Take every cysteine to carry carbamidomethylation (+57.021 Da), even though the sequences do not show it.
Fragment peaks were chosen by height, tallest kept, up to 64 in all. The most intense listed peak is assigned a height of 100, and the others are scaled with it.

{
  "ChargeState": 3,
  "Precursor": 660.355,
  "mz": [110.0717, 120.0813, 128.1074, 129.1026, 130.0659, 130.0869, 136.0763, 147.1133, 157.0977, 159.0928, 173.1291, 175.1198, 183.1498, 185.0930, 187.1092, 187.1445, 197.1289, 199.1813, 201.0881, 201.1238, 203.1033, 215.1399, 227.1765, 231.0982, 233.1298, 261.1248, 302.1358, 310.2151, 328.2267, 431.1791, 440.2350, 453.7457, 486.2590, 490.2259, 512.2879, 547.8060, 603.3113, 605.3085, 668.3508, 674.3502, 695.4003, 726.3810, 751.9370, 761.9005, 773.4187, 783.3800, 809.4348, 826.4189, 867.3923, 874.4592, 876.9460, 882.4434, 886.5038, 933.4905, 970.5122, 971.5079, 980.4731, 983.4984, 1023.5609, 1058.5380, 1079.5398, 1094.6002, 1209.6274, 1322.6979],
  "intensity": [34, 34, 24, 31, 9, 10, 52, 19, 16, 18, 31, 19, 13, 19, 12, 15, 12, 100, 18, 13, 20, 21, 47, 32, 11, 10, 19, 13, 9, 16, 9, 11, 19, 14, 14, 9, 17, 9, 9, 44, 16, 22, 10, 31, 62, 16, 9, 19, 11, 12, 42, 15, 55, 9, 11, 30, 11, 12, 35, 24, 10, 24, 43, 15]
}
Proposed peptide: ILTEAEIDAHLVALAERD 99%
Modified residues: none | Molecular formula: C86H143N23O30 | Matched intensity: 58% | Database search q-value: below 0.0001 | Protein match: Proteasome subunit alpha type-6 (PSMA6, P60900) | Residues: 229-246 | Protein's organism: Homo sapiens | Neutral mass: 1978.043 Da
Fragment annotation: 490.2259 y4, 603.3113 y5, 674.3502 y6, 773.4187 y7, 886.5038 y8, 1023.5609 y9, 512.2879 y9²⁺, 1094.6002 y10, 547.8060 y10²⁺, 1209.6274 y11, 1322.6979 y12, 726.3810 y13²⁺, 761.9005 y14²⁺, 826.4189 y15²⁺, 876.9460 y16²⁺, 933.4905 y17²⁺, 227.1765 b2, 328.2267 b3, 310.2151 b3-H2O, 199.1813 a2, 187.1445 int LT-CO, 197.1289 int LT-H2O, 201.0881 int EA, 203.1033 int TE-CO, 215.1399 int LT, 231.0982 int TE, 302.1358 int TEA, 431.1791 int TEAE, 110.0717 imm H

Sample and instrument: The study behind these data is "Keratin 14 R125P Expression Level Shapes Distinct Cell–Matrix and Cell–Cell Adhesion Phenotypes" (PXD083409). Sample species: Homo sapiens. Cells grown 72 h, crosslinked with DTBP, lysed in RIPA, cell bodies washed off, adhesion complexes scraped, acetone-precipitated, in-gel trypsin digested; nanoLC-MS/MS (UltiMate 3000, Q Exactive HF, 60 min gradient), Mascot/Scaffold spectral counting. Sample conditions: material: integrin adhesion complexes from keratinocytes; time: 72 h culture; extract: DTBP-crosslinked integrin adhesion complex isolation, in-gel trypsin digestion. Proteins were cut into peptides with trypsin. Acquisition instrument: Q Exactive HF.